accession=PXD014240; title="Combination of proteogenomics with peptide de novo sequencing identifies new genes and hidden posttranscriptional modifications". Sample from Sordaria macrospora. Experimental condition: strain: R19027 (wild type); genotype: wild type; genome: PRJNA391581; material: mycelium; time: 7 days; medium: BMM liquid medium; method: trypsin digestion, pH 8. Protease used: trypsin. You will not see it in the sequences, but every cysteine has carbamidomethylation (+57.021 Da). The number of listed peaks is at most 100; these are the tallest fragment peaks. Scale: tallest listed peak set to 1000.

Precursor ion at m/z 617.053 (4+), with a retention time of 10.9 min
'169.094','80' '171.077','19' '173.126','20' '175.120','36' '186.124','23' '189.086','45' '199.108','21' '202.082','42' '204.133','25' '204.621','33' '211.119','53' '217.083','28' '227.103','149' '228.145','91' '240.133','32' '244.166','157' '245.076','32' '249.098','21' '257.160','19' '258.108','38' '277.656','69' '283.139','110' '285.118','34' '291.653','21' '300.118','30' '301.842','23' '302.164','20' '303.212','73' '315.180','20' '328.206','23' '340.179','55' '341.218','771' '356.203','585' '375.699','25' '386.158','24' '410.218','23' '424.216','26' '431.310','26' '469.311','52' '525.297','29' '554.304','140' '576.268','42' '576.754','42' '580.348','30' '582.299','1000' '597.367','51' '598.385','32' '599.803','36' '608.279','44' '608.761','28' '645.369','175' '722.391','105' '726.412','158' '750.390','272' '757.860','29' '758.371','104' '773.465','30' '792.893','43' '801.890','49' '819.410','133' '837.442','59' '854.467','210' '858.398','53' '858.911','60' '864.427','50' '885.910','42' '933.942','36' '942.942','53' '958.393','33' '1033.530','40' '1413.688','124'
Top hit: ARQPEPANSTSEDEVQEQKPPK
Confidence: 99%
PTMs: none | Formula: C102H165N31O40 | Explained intensity: 74% | Backbone bonds with an ion: 14 of 21 | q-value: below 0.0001 | Protein: SGT1 protein (SMACR_03192, A0A8S9A196) | Position in protein: 207-228 | Protein's organism: Sordaria macrospora | Neutral mass: 2464.183 Da | Stretches of unproven order: A1-R2, P4-E5, S11-V15, P21-K22
Annotated peaks: int ST-18 (171.077) | int ST (189.086) | int PE-28 (199.108) | int NS (202.082) | b2-17 (211.119) | int SE (217.083) | int PE (227.103) | b2 (228.145) | y2 (244.166) | int ED (245.076) | int QK (257.160) | int QE (258.108) | b5-17(2+) (283.139) | b5(2+) (291.653) | a3 (328.206) | b6(2+) (340.179) | y3 (341.218) | b3 (356.203) | b7(2+) (375.699) | y4 (469.311) | a5 (554.304) | y5-17 (580.348) | b5 (582.299) | y5 (597.367) | a7 (722.391) | y6 (726.412) | b7 (750.390) | y13(2+) (757.860) | y7-17 (837.442) | y7 (854.467) | y15(2+) (858.398) | b8 (864.427) | y17-17(2+) (933.942) | y12 (1413.688)